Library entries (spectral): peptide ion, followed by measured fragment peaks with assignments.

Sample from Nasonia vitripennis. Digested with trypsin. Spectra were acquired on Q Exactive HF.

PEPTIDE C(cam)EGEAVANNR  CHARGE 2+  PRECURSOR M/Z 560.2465
m/z=84.081 | abundance=116
m/z=110.071 | abundance=654
m/z=129.102 | abundance=455
m/z=133.043 | abundance=316 | assignment=a1
m/z=147.113 | abundance=279
m/z=175.118 | abundance=92 | assignment=y1
m/z=195.088 | abundance=289
m/z=199.071 | abundance=237
m/z=214.932 | abundance=90
m/z=234.145 | abundance=117
m/z=258.099 | abundance=288
m/z=261.156 | abundance=101
m/z=262.086 | abundance=630 | assignment=a2
m/z=275.125 | abundance=244
m/z=290.079 | abundance=518 | assignment=b2
m/z=335.192 | abundance=378
m/z=347.101 | abundance=291 | assignment=b3
m/z=431.256 | abundance=102
m/z=440.261 | abundance=142
m/z=474.242 | abundance=529 | assignment=y4
m/z=476.144 | abundance=94 | assignment=b4
m/z=482.238 | abundance=91
m/z=551.244 | abundance=93 | assignment=precursor-18^2+
m/z=573.307 | abundance=403 | assignment=y5
m/z=644.346 | abundance=723 | assignment=y6
m/z=742.449 | abundance=91
m/z=773.388 | abundance=134 | assignment=y7
m/z=830.409 | abundance=1000 | assignment=y8
m/z=842.418 | abundance=112
m/z=843.421 | abundance=618
Match confidence: high

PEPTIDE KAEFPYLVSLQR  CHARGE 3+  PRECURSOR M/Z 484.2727
m/z=104.052 | abundance=43
m/z=107.728 | abundance=43
m/z=110.071 | abundance=282
m/z=120.081 | abundance=756 | assignment=imm F
m/z=129.102 | abundance=511
m/z=130.065 | abundance=52
m/z=130.086 | abundance=175
m/z=136.076 | abundance=710 | assignment=imm Y
m/z=143.117 | abundance=66
m/z=147.112 | abundance=338
m/z=157.133 | abundance=73
m/z=162.058 | abundance=128
m/z=171.112 | abundance=44
m/z=173.128 | abundance=520
m/z=175.119 | abundance=375 | assignment=y1
m/z=185.164 | abundance=185
m/z=190.053 | abundance=960
m/z=197.127 | abundance=141
m/z=199.179 | abundance=208
m/z=200.138 | abundance=68 | assignment=b2
m/z=201.123 | abundance=287
m/z=214.634 | abundance=41
m/z=215.138 | abundance=130
m/z=218.150 | abundance=378
m/z=221.128 | abundance=189
m/z=242.150 | abundance=41
m/z=243.133 | abundance=50
m/z=244.164 | abundance=192
m/z=249.124 | abundance=50
m/z=249.157 | abundance=44
m/z=255.096 | abundance=49
m/z=286.149 | abundance=52 | assignment=y2-17
m/z=303.175 | abundance=166 | assignment=y2
m/z=319.095 | abundance=150
m/z=320.122 | abundance=54
m/z=390.196 | abundance=194
m/z=415.673 | abundance=41
m/z=416.259 | abundance=147 | assignment=y3
m/z=428.261 | abundance=48
m/z=452.723 | abundance=59
m/z=476.248 | abundance=264 | assignment=b4
m/z=481.189 | abundance=49
m/z=503.293 | abundance=1000 | assignment=y4
m/z=535.298 | abundance=40
m/z=537.267 | abundance=551
m/z=573.298 | abundance=79 | assignment=b5
m/z=585.296 | abundance=48
m/z=602.360 | abundance=653 | assignment=y5
m/z=603.354 | abundance=358
m/z=650.349 | abundance=183
m/z=715.446 | abundance=236 | assignment=y6
m/z=719.417 | abundance=143
m/z=736.368 | abundance=445 | assignment=b6
m/z=761.378 | abundance=131
m/z=766.406 | abundance=308
m/z=779.390 | abundance=662
m/z=821.449 | abundance=46 | assignment=a7
m/z=849.453 | abundance=253 | assignment=b7
Match confidence: high

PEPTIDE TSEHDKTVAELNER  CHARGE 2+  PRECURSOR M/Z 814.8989
m/z=129.103 | abundance=122
m/z=175.118 | abundance=502 | assignment=y1
m/z=194.091 | abundance=48
m/z=214.941 | abundance=60
m/z=253.093 | abundance=243 | assignment=int. HD
m/z=267.109 | abundance=151 | assignment=int. EH
m/z=304.161 | abundance=42 | assignment=y2
m/z=355.070 | abundance=60
m/z=381.188 | abundance=70 | assignment=int. HDK
m/z=382.135 | abundance=55 | assignment=int. EHD
m/z=418.205 | abundance=77 | assignment=y3
m/z=427.195 | abundance=237 | assignment=a4
m/z=455.188 | abundance=276 | assignment=b4
m/z=526.298 | abundance=185
m/z=531.288 | abundance=344 | assignment=y4
m/z=543.321 | abundance=50
m/z=552.206 | abundance=45 | assignment=b5-18
m/z=570.213 | abundance=651 | assignment=b5
m/z=572.820 | abundance=46
m/z=644.372 | abundance=43
m/z=647.331 | abundance=122 | assignment=y11-18^2+
m/z=656.337 | abundance=746 | assignment=y11^2+
m/z=660.330 | abundance=162 | assignment=y5
m/z=698.308 | abundance=340 | assignment=b6
m/z=701.394 | abundance=884
m/z=711.850 | abundance=64 | assignment=y12-18^2+
m/z=720.857 | abundance=160 | assignment=y12^2+
m/z=731.369 | abundance=570 | assignment=y6
m/z=751.383 | abundance=168
m/z=763.336 | abundance=74
m/z=764.365 | abundance=164 | assignment=y13^2+
m/z=771.433 | abundance=54
m/z=783.884 | abundance=45
m/z=784.385 | abundance=56
m/z=792.879 | abundance=60
m/z=793.381 | abundance=131
m/z=797.376 | abundance=155
m/z=798.412 | abundance=164
m/z=799.375 | abundance=220
m/z=805.892 | abundance=478 | assignment=precursor-18^2+
m/z=806.393 | abundance=570 | assignment=precursor-17^2+
m/z=830.435 | abundance=472 | assignment=y7
m/z=880.427 | abundance=50 | assignment=b8-18
m/z=898.415 | abundance=58 | assignment=b8
m/z=931.484 | abundance=1000 | assignment=y8
m/z=1059.581 | abundance=692 | assignment=y9
m/z=1098.505 | abundance=75 | assignment=b10
m/z=1144.644 | abundance=77
m/z=1157.601 | abundance=45
m/z=1174.604 | abundance=762 | assignment=y10
m/z=1311.649 | abundance=64 | assignment=y11
m/z=1454.681 | abundance=45 | assignment=b13
m/z=1455.657 | abundance=64
Match confidence: high

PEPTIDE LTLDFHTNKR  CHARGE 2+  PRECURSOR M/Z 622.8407
m/z=86.097 | abundance=725 | assignment=imm L/I
m/z=101.071 | abundance=116
m/z=102.055 | abundance=89
m/z=110.071 | abundance=176 | assignment=imm H
m/z=120.081 | abundance=89 | assignment=imm F
m/z=129.102 | abundance=1000
m/z=130.086 | abundance=125
m/z=136.075 | abundance=584
m/z=142.122 | abundance=87
m/z=147.112 | abundance=283
m/z=173.128 | abundance=104
m/z=175.118 | abundance=457 | assignment=y1
m/z=185.164 | abundance=112
m/z=187.143 | abundance=374 | assignment=a2
m/z=197.128 | abundance=166 | assignment=b2-18
m/z=201.122 | abundance=119 | assignment=int. LD-28
m/z=215.138 | abundance=601 | assignment=b2
m/z=229.117 | abundance=134 | assignment=int. LD
m/z=233.091 | abundance=82
m/z=242.185 | abundance=86
m/z=243.133 | abundance=254
m/z=251.102 | abundance=181
m/z=260.195 | abundance=79
m/z=272.172 | abundance=90
m/z=279.096 | abundance=264
m/z=310.211 | abundance=83 | assignment=b3-18
m/z=330.165 | abundance=88 | assignment=int. TLD
m/z=357.214 | abundance=131
m/z=401.718 | abundance=267 | assignment=y6^2+
m/z=408.139 | abundance=166
m/z=443.255 | abundance=96
m/z=459.232 | abundance=238 | assignment=y7^2+
m/z=461.287 | abundance=88
m/z=502.269 | abundance=73
m/z=506.769 | abundance=103 | assignment=y8-18^2+
m/z=515.774 | abundance=493 | assignment=y8^2+
m/z=518.305 | abundance=322 | assignment=y4
m/z=557.293 | abundance=78 | assignment=y9-18^2+
m/z=558.810 | abundance=276
m/z=561.260 | abundance=126
m/z=566.298 | abundance=407 | assignment=y9^2+
m/z=571.287 | abundance=103
m/z=589.342 | abundance=170
m/z=603.298 | abundance=125
m/z=606.327 | abundance=175
m/z=613.840 | abundance=302 | assignment=precursor-18^2+
m/z=614.342 | abundance=332 | assignment=precursor-18^2+ 13C
m/z=655.362 | abundance=346 | assignment=y5
m/z=674.347 | abundance=142
m/z=702.425 | abundance=124
m/z=705.397 | abundance=138
m/z=775.385 | abundance=82
m/z=784.395 | abundance=78
m/z=802.426 | abundance=389 | assignment=y6
m/z=836.441 | abundance=102
m/z=873.443 | abundance=136
m/z=888.498 | abundance=245
m/z=917.457 | abundance=393 | assignment=y7
m/z=965.476 | abundance=117
m/z=1002.484 | abundance=203
m/z=1003.525 | abundance=372
m/z=1030.541 | abundance=323 | assignment=y8
m/z=1080.501 | abundance=96
m/z=1116.612 | abundance=162
Match confidence: high

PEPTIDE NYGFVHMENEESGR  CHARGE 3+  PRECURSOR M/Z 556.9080
m/z=120.081 | abundance=427 | assignment=imm F
m/z=129.103 | abundance=103
m/z=136.075 | abundance=612 | assignment=imm Y
m/z=146.059 | abundance=161
m/z=147.112 | abundance=53
m/z=166.061 | abundance=26
m/z=175.119 | abundance=97 | assignment=y1
m/z=177.102 | abundance=91 | assignment=int. GF-28
m/z=187.144 | abundance=61
m/z=188.070 | abundance=73
m/z=191.082 | abundance=102
m/z=191.118 | abundance=121
m/z=193.108 | abundance=31
m/z=205.097 | abundance=153 | assignment=int. GF
m/z=209.139 | abundance=26 | assignment=int. VH-28
m/z=215.550 | abundance=26
m/z=219.112 | abundance=66
m/z=231.076 | abundance=67
m/z=232.140 | abundance=59 | assignment=y2
m/z=233.092 | abundance=284
m/z=237.135 | abundance=107 | assignment=int. VH
m/z=250.118 | abundance=1000 | assignment=a2
m/z=259.070 | abundance=63
m/z=261.087 | abundance=81 | assignment=b2-17
m/z=269.105 | abundance=96 | assignment=int. HM
m/z=278.114 | abundance=120 | assignment=b2
m/z=302.466 | abundance=29
m/z=319.172 | abundance=333 | assignment=y3
m/z=342.642 | abundance=29
m/z=368.166 | abundance=63
m/z=413.228 | abundance=78
m/z=430.202 | abundance=53 | assignment=y4-18
m/z=441.223 | abundance=128 | assignment=int. GFVH
m/z=448.151 | abundance=34
m/z=448.214 | abundance=278 | assignment=y4
m/z=535.715 | abundance=61 | assignment=y9-18^2+
m/z=536.212 | abundance=65 | assignment=y9-17^2+
m/z=544.724 | abundance=606 | assignment=y9^2+
m/z=545.887 | abundance=51
m/z=572.261 | abundance=54
m/z=577.254 | abundance=149 | assignment=y5
m/z=594.257 | abundance=138 | assignment=y10^2+
m/z=614.270 | abundance=32
m/z=667.790 | abundance=67 | assignment=y11^2+
m/z=674.272 | abundance=73 | assignment=y6-17
m/z=684.277 | abundance=70
m/z=687.791 | abundance=29 | assignment=y12-17^2+
m/z=691.297 | abundance=263 | assignment=y6
m/z=696.302 | abundance=436 | assignment=y12^2+
m/z=701.297 | abundance=82 | assignment=b6-17
m/z=767.352 | abundance=81
m/z=777.842 | abundance=93
m/z=778.835 | abundance=29
m/z=783.324 | abundance=55
m/z=802.331 | abundance=57 | assignment=y7-18
m/z=803.321 | abundance=33 | assignment=y7-17
m/z=820.342 | abundance=441 | assignment=y7
m/z=896.395 | abundance=189
m/z=902.350 | abundance=48
m/z=934.355 | abundance=28 | assignment=y8-17
m/z=951.382 | abundance=697 | assignment=y8
m/z=967.434 | abundance=80
m/z=1088.436 | abundance=325 | assignment=y9
m/z=1197.493 | abundance=71
Match confidence: high